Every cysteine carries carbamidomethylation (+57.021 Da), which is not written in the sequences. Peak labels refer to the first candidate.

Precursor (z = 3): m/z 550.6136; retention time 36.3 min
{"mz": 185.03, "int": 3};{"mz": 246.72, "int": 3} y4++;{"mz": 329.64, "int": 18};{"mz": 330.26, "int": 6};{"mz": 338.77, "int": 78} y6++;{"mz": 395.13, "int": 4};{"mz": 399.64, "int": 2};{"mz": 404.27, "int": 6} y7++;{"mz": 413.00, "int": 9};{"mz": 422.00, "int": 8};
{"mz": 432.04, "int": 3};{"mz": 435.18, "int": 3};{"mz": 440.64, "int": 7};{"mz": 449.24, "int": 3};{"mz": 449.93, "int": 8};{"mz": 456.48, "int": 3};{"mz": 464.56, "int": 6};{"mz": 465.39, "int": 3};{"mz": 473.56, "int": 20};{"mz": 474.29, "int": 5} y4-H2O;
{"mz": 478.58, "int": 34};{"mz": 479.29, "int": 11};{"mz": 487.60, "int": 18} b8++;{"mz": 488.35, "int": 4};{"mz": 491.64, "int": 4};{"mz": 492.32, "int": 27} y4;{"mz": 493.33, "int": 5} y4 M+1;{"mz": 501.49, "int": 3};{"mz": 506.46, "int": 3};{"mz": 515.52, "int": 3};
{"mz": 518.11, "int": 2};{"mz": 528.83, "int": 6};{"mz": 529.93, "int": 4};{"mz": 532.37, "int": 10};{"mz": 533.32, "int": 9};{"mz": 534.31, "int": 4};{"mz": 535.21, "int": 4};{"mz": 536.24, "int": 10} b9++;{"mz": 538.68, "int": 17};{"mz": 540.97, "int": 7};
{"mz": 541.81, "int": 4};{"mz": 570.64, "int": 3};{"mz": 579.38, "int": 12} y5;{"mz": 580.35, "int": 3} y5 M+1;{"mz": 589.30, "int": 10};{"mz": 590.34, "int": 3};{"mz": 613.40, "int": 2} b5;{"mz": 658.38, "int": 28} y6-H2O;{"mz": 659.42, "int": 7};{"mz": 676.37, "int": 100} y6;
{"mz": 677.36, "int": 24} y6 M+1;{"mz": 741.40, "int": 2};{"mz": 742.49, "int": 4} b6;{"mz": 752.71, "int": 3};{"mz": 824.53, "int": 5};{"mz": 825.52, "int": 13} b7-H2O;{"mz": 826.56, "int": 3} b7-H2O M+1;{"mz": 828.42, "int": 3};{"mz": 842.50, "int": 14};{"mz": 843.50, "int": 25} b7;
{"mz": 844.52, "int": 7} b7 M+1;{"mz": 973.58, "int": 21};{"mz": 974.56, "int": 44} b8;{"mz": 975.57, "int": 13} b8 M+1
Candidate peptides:
- KLQ[Deamidated]LEETMPSPYGR (0.85)
- KLQLEETMPSPYGR picked at isotope +1 (0.05)
A deamidated peptide is hard to tell from a heavier isotope of the unmodified one.
Theoretical neutral mass: 1648.8131 Da; Share of listed intensity explained: 59%; Protein match: DNA topoisomerase 2-beta (TOP2B, Q02880); Protein positions: 1227-1240; Taxon: Homo sapiens; Neutral mass: 1648.819 Da; Order taken from the database: K1-E5, P11-R14

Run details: The sample derives from Homo sapiens. Recorded for this sample: strain: HEK293 (protein source); material: recombinant deubiquitinated TOP2B protein, gel band; treatment: ERK2 kinase; method: nano C18 LC-MS/MS, LTQ-Orbitrap Velos Pro, CID top-10. Protein cleavage by trypsin. The data were collected using CID fragmentation. Low-resolution MS/MS; allow 0.5 m/z on fragment masses.